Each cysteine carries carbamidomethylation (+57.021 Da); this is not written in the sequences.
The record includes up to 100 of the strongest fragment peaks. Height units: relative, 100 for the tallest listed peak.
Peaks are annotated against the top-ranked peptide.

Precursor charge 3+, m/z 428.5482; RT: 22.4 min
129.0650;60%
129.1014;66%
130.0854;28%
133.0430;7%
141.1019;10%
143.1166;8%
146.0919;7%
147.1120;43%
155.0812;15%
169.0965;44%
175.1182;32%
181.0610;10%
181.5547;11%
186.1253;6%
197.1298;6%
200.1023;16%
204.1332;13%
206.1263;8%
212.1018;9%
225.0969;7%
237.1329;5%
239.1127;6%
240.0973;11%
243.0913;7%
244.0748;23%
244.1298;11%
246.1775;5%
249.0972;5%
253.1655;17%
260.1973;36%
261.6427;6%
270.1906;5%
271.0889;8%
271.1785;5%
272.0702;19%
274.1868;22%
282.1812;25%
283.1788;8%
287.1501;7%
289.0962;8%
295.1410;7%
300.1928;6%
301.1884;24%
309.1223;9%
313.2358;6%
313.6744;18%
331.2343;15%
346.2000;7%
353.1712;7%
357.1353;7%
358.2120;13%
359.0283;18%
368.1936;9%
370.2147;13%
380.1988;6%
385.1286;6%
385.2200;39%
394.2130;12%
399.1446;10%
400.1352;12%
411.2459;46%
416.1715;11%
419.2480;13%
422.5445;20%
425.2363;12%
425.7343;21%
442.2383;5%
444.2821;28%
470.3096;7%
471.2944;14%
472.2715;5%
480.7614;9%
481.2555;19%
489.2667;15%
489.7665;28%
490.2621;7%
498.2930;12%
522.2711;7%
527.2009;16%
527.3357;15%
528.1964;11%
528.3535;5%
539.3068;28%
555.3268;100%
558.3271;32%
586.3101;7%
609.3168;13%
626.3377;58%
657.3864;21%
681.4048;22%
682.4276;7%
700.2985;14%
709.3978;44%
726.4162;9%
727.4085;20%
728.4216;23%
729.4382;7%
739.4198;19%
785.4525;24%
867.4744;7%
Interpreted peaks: 175.12 is y1 | 274.19 is y2 | 411.25 is y3 | 206.13 is y3++ | 539.31 is y4 | 626.34 is y5 | 313.67 is y5++ | 739.42 is y6 | 370.21 is y6++ | 867.47 is y7 | 289.10 is b2 | 394.21 is y3-NH3 | 522.27 is y4-NH3 | 261.64 is y4-NH3++ | 609.32 is y5-NH3 | 425.24 is y7-H2O++ | 425.73 is y7-NH3++ | 489.27 is y8-H2O++ | 489.77 is y8-NH3++ | 271.09 is b2-H2O | 272.07 is b2-NH3 | 399.14 is b3-H2O | 400.14 is b3-NH3 | 527.20 is b4-H2O | 422.54 is precursor-H2O+++ | 133.04 is Imm-C(cam)
Peptide: QCQQLSQHVR
Probability correct: 99%
Theoretical neutral mass: 1282.6201 Da; Precursor mass error: +2.1 ppm; Intensity explained: 28%; Bonds covered: 8 of 9; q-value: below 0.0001; Observed mass: 1282.623 Da
Likely interfering peptide: LRDLGPGK, 2+, precursor 428.26. Ions: 147.11 is y1 | 204.13 is y2 | 270.19 is b2 | 301.19 is y3 | 385.22 is b3 | 471.29 is y5 | 555.33 is b5 | 709.40 is b7

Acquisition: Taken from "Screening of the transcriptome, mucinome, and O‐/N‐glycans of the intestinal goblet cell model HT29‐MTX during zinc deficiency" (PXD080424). This one is from Homo sapiens. Cleaved with trypsin. Note that the data were acquired on Orbitrap Eclipse with HCD fragmentation.